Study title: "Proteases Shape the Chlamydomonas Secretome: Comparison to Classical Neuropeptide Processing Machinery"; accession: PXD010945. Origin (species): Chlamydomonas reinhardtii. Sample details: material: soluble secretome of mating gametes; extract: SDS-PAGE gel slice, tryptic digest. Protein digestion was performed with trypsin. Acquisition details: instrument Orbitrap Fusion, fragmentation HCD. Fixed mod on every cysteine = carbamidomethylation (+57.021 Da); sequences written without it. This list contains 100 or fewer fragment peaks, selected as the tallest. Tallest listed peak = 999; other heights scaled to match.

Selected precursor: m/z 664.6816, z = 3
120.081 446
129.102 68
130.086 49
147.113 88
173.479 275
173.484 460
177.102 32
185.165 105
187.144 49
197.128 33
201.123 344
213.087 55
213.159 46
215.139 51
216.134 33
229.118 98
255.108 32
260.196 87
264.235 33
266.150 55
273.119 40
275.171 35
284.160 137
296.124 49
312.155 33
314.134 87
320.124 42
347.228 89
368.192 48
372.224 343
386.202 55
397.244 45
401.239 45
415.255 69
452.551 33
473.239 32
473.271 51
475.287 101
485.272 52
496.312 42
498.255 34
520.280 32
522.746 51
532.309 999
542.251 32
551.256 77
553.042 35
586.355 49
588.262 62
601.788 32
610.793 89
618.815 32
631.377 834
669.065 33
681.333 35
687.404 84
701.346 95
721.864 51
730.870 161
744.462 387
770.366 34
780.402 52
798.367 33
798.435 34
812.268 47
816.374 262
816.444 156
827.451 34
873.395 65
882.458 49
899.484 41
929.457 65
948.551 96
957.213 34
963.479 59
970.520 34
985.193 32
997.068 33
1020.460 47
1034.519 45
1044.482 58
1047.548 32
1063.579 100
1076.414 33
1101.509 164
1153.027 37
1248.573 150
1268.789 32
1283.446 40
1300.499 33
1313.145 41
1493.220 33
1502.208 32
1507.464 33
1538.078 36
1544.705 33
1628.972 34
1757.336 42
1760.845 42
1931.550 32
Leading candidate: DLSKQEDIDGFLVGGASLK (secure, 99%)
Formula: C87H142N22O31
Calculated monoisotopic mass: 1991.0211 Da
Precursor mass error: +0.9 ppm
Backbone bonds with an ion: 13 of 18
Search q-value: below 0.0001
Species: Chlamydomonas reinhardtii
Stretches of unproven order: D1-L2, S3-E6, G15-A16
Labelled peaks:
m/z 147.113: y1
m/z 260.196: y2
m/z 347.228: y3
m/z 475.287: y5
m/z 532.309: y6
m/z 631.377: y7
m/z 744.462: y8
m/z 948.551: y10
m/z 1063.579: y11
m/z 882.458: y17++
m/z 229.118: b2
m/z 701.346: b6
m/z 816.374: b7
m/z 929.457: b8
m/z 1044.482: b9
m/z 522.746: b9++
m/z 1101.509: b10
m/z 551.256: b10++
m/z 1248.573: b11
m/z 681.333: b12++
m/z 730.870: b13++
m/z 129.102: y1-H2O
m/z 130.086: y1-NH3
m/z 401.239: y4-NH3
m/z 798.367: b7-H2O
m/z 542.251: b10-H2O++
m/z 721.864: b13-H2O++
m/z 201.123: a2
m/z 185.165: internal-LV-CO
m/z 213.159: internal-LV
m/z 216.134: internal-SK
m/z 273.119: internal-GGAS
m/z 320.124: internal-DGF
m/z 368.192: internal-KQE-H2O
m/z 386.202: internal-KQE
m/z 120.081: Imm-F